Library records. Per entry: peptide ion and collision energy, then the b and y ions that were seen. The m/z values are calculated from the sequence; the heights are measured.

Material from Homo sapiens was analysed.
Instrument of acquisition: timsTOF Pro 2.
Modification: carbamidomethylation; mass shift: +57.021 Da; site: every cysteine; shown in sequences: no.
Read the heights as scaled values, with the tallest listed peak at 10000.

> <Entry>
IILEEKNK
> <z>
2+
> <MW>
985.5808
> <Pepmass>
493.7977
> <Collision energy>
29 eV
│ peak_mz │ rel_int │ Annotation │
│ 261.16 │ 4497 │ y(2) │
│ 518.29 │ 4900 │ y(4) │
│ 647.34 │ 5103 │ y(5) │
│ 760.42 │ 10000 │ y(6) │
│ 840.48 │ 6577 │ b(7) │
│ 873.50 │ 6709 │ y(7) │

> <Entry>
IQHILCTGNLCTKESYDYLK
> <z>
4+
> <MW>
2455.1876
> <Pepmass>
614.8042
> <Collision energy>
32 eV
│ peak_mz │ rel_int │ Annotation │
│ 260.20 │ 6265 │ y(2) │
│ 379.21 │ 10000 │ b(3) │
│ 383.21 │ 5732 │ b(6)++ │
│ 423.26 │ 5420 │ y(3) │
│ 492.29 │ 6978 │ b(4) │
│ 519.26 │ 2178 │ b(9)++ │
│ 538.29 │ 3777 │ y(4) │
│ 573.79 │ 5645 │ y(9)++ │
│ 605.38 │ 8887 │ b(5) │
│ 653.80 │ 9155 │ y(10)++ │
│ 655.82 │ 5376 │ b(11)++ │
│ 701.35 │ 4355 │ y(5) │
│ 706.34 │ 800 │ b(12)++ │
│ 710.34 │ 8579 │ y(11)++ │
│ 765.41 │ 2844 │ b(6) │
│ 767.37 │ 4756 │ y(12)++ │
│ 788.38 │ 2222 │ y(6) │
│ 795.88 │ 3645 │ y(13)++ │
│ 846.40 │ 5957 │ y(14)++ │
│ 866.46 │ 2666 │ b(7) │
│ 878.43 │ 3555 │ b(15)++ │
│ 917.43 │ 5156 │ y(7) │
│ 923.48 │ 1777 │ b(8) │
│ 926.42 │ 4622 │ y(15)++ │
│ 982.96 │ 5820 │ y(16)++ │
│ 1037.52 │ 1022 │ b(9) │
│ 1045.52 │ 3066 │ y(8) │
│ 1108.03 │ 6665 │ y(18)++ │
│ 1146.57 │ 4268 │ y(9) │
│ 1306.60 │ 1644 │ y(10) │

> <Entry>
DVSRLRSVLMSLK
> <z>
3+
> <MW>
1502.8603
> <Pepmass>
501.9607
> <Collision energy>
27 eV
│ peak_mz │ rel_int │ Annotation │
│ 347.23 │ 6543 │ y(3) │
│ 467.28 │ 8555 │ y(8)++ │
│ 478.27 │ 4341 │ y(4) │
│ 513.81 │ 5410 │ b(9)++ │
│ 571.32 │ 3271 │ b(5) │
│ 579.33 │ 566 │ b(10)++ │
│ 591.35 │ 2957 │ y(5) │
│ 622.84 │ 7671 │ b(11)++ │
│ 679.38 │ 10000 │ b(12)++ │
│ 777.45 │ 2642 │ y(7) │

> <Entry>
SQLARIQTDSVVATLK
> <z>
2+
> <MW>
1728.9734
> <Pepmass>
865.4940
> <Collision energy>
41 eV
│ peak_mz │ rel_int │ Annotation │
│ 260.20 │ 10000 │ y(2) │
│ 432.28 │ 7251 │ y(4) │
│ 531.35 │ 7471 │ y(5) │
│ 556.32 │ 7690 │ b(5) │
│ 669.40 │ 3076 │ b(6) │
│ 832.48 │ 3296 │ y(8) │
│ 1061.58 │ 7251 │ y(10) │
│ 1100.57 │ 2747 │ b(10) │
│ 1298.71 │ 3076 │ b(12) │
│ 1369.74 │ 8462 │ b(13) │
│ 1470.79 │ 8130 │ b(14) │

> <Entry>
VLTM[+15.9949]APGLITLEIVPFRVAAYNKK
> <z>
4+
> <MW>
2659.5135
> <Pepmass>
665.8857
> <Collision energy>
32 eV
│ peak_mz │ rel_int │ Annotation │
│ 646.88 │ 9165 │ y(11)++ │
│ 686.35 │ 1071 │ b(7) │
│ 694.39 │ 5596 │ y(6) │
│ 767.94 │ 7979 │ y(13)++ │
│ 799.44 │ 10000 │ b(8) │
│ 875.01 │ 9883 │ y(15)++ │
│ 1013.57 │ 3572 │ b(10) │
│ 1193.68 │ 3452 │ y(10) │
│ 1224.69 │ 6904 │ y(22)++ │

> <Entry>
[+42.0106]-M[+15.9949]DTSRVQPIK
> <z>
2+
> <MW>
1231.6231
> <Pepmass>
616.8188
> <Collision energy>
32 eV
│ peak_mz │ rel_int │ Annotation │
│ 260.20 │ 5952 │ y(2) │
│ 357.25 │ 9048 │ y(3) │
│ 406.13 │ 4880 │ b(3) │
│ 584.38 │ 5654 │ y(5) │
│ 649.26 │ 4941 │ b(5) │
│ 740.48 │ 4048 │ y(6) │
│ 748.33 │ 4941 │ b(6) │
│ 827.51 │ 3630 │ y(7) │
│ 876.39 │ 10000 │ b(7) │
│ 1043.58 │ 5298 │ y(9) │
│ 1086.52 │ 4644 │ b(9) │

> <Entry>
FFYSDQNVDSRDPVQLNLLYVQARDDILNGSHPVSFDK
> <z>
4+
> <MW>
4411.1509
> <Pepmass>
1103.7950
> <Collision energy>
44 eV
│ peak_mz │ rel_int │ Annotation │
│ 295.14 │ 8784 │ b(2) │
│ 458.21 │ 8877 │ b(3) │
│ 660.27 │ 7944 │ b(5) │
│ 680.30 │ 10000 │ b(11)++ │
│ 737.82 │ 9346 │ b(12)++ │
│ 786.34 │ 10000 │ b(13)++ │
│ 999.51 │ 3831 │ y(18)++ │
│ 1070.01 │ 8877 │ b(18)++ │
│ 1087.52 │ 4111 │ y(10) │
│ 1126.55 │ 6821 │ b(19)++ │
│ 1194.12 │ 4207 │ y(21)++ │
│ 1200.60 │ 6167 │ y(11) │
│ 1321.65 │ 6729 │ b(22)++ │

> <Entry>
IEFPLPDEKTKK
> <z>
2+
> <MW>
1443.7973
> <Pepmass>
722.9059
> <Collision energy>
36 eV
│ peak_mz │ rel_int │ Annotation │
│ 243.13 │ 3489 │ b(2) │
│ 390.20 │ 5503 │ b(3) │
│ 487.26 │ 10000 │ b(4) │
│ 600.34 │ 4160 │ b(5) │
│ 633.39 │ 6777 │ y(5) │
│ 812.42 │ 2551 │ b(7) │
│ 845.47 │ 4363 │ y(7) │
│ 941.46 │ 4294 │ b(8) │
│ 958.56 │ 6108 │ y(8) │
│ 1055.61 │ 6709 │ y(9) │
│ 1170.60 │ 3757 │ b(10) │
│ 1202.68 │ 1611 │ y(10) │
│ 1298.70 │ 604 │ b(11) │
│ 1331.72 │ 2820 │ y(11) │

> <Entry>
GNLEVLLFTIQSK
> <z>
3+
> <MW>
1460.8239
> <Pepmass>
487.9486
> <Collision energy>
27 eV
│ peak_mz │ rel_int │ Annotation │
│ 285.16 │ 10000 │ b(3) │
│ 362.20 │ 9419 │ y(3) │
│ 414.20 │ 6748 │ b(4) │
│ 513.27 │ 750 │ b(5) │
│ 576.34 │ 4666 │ y(5) │
│ 723.40 │ 6167 │ y(6) │

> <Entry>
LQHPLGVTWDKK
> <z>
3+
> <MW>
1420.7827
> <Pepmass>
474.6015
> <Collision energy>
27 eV
│ peak_mz │ rel_int │ Annotation │
│ 275.21 │ 4900 │ y(2) │
│ 339.18 │ 5605 │ y(5)++ │
│ 379.21 │ 5757 │ b(3) │
│ 390.23 │ 3738 │ y(3) │
│ 473.77 │ 8838 │ y(8)++ │
│ 476.26 │ 4646 │ b(4) │
│ 522.30 │ 4949 │ y(9)++ │
│ 576.31 │ 3081 │ y(4) │
│ 589.35 │ 4749 │ b(5) │
│ 590.83 │ 10000 │ y(10)++ │
│ 646.37 │ 4949 │ b(6) │
│ 677.36 │ 8789 │ y(5) │
│ 745.44 │ 3586 │ b(7) │
│ 776.43 │ 2273 │ y(6) │
│ 833.45 │ 3989 │ y(7) │
│ 846.48 │ 3030 │ b(8) │
│ 946.54 │ 6616 │ y(8) │
│ 1043.59 │ 3989 │ y(9) │
│ 1147.59 │ 2627 │ b(10) │

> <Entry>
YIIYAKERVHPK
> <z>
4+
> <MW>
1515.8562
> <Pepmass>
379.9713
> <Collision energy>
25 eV
│ peak_mz │ rel_int │ Annotation │
│ 244.17 │ 3657 │ y(2) │
│ 318.70 │ 4277 │ y(5)++ │
│ 447.27 │ 3333 │ y(7)++ │
│ 482.79 │ 4573 │ y(8)++ │
│ 564.32 │ 10000 │ y(9)++ │
│ 620.86 │ 4099 │ y(10)++ │
│ 636.39 │ 2419 │ y(5) │
│ 677.40 │ 3040 │ y(11)++ │
│ 765.44 │ 1504 │ y(6) │
│ 893.53 │ 1298 │ y(7) │
│ 964.57 │ 1445 │ y(8) │
│ 1127.63 │ 1622 │ y(9) │

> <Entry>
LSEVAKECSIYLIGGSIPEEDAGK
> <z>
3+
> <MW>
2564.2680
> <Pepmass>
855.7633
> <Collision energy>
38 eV
│ peak_mz │ rel_int │ Annotation │
│ 373.17 │ 7729 │ y(7)++ │
│ 390.20 │ 5581 │ y(4) │
│ 429.23 │ 3557 │ b(4) │
│ 559.28 │ 5703 │ b(10)++ │
│ 586.79 │ 5278 │ y(12)++ │
│ 628.37 │ 8159 │ b(6) │
│ 640.81 │ 10000 │ b(11)++ │
│ 643.34 │ 3496 │ y(13)++ │
│ 648.28 │ 4111 │ y(6) │
│ 697.36 │ 9263 │ b(12)++ │
│ 724.87 │ 6562 │ y(14)++ │
│ 745.34 │ 8467 │ y(7) │
│ 753.90 │ 6382 │ b(13)++ │
│ 810.92 │ 3743 │ b(15)++ │
│ 858.42 │ 7241 │ y(8) │
│ 917.44 │ 4602 │ b(8) │
│ 945.45 │ 1350 │ y(9) │
│ 1002.47 │ 4050 │ y(10) │
│ 1004.47 │ 7363 │ b(9) │
│ 1059.50 │ 9507 │ y(11) │
│ 1117.56 │ 7607 │ b(10) │
│ 1118.56 │ 5215 │ y(21)++ │
│ 1172.58 │ 4111 │ y(12) │
│ 1183.08 │ 5093 │ y(22)++ │
│ 1226.60 │ 3313 │ y(23)++ │
│ 1280.62 │ 6074 │ b(11) │
│ 1285.66 │ 1902 │ y(13) │
│ 1393.70 │ 2761 │ b(12) │

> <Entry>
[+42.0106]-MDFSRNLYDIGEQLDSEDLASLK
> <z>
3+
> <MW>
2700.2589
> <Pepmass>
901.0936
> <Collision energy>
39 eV
│ peak_mz │ rel_int │ Annotation │
│ 260.20 │ 3945 │ y(2) │
│ 340.15 │ 4082 │ b(5)++ │
│ 347.23 │ 9634 │ y(3) │
│ 418.27 │ 5918 │ y(4) │
│ 436.15 │ 3945 │ b(3) │
│ 489.24 │ 872 │ y(9)++ │
│ 523.19 │ 413 │ b(4) │
│ 531.35 │ 5869 │ y(5) │
│ 535.24 │ 5503 │ b(8)++ │
│ 545.78 │ 3120 │ y(10)++ │
│ 592.76 │ 7109 │ b(9)++ │
│ 609.81 │ 6973 │ y(11)++ │
│ 646.38 │ 3394 │ y(6) │
│ 649.30 │ 6099 │ b(10)++ │
│ 677.81 │ 3992 │ b(11)++ │
│ 679.29 │ 3899 │ b(5) │
│ 702.85 │ 5044 │ y(13)++ │
│ 742.33 │ 4907 │ b(12)++ │
│ 759.39 │ 4404 │ y(14)++ │
│ 775.42 │ 2891 │ y(7) │
│ 793.33 │ 872 │ b(6) │
│ 816.90 │ 5186 │ y(15)++ │
│ 862.45 │ 3210 │ y(8) │
│ 862.90 │ 3945 │ b(14)++ │
│ 898.43 │ 3762 │ y(16)++ │
│ 906.41 │ 8945 │ b(7) │
│ 977.48 │ 10000 │ y(9) │
│ 1069.48 │ 3533 │ b(8) │
│ 1090.05 │ 9771 │ y(19)++ │
│ 1090.56 │ 4817 │ y(10) │
│ 1133.56 │ 2247 │ y(20)++ │
│ 1184.50 │ 6421 │ b(9) │
│ 1218.62 │ 3579 │ y(11) │
│ 1264.61 │ 3027 │ y(22)++ │
│ 1297.59 │ 2064 │ b(10) │
│ 1347.66 │ 1009 │ y(12) │
│ 1354.61 │ 2522 │ b(11) │
│ 1404.69 │ 1697 │ y(13) │
│ 1483.65 │ 2385 │ b(12) │

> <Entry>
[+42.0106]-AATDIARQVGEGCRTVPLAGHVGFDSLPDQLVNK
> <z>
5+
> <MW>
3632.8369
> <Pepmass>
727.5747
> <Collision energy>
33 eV
│ peak_mz │ rel_int │ Annotation │
│ 407.23 │ 10000 │ y(7)++ │
│ 473.31 │ 2603 │ y(4) │
│ 601.37 │ 2632 │ y(5) │
│ 638.33 │ 3567 │ y(11)++ │
│ 716.39 │ 2720 │ y(6) │
│ 741.39 │ 2222 │ b(7) │
│ 813.42 │ 4036 │ y(15)++ │
│ 813.45 │ 5293 │ y(7) │
│ 864.43 │ 3013 │ b(16)++ │
│ 869.45 │ 3186 │ b(8) │
│ 1005.02 │ 2397 │ b(19)++ │
│ 1033.53 │ 2047 │ b(20)++ │
│ 1180.10 │ 3948 │ b(23)++ │
│ 1431.75 │ 906 │ y(13) │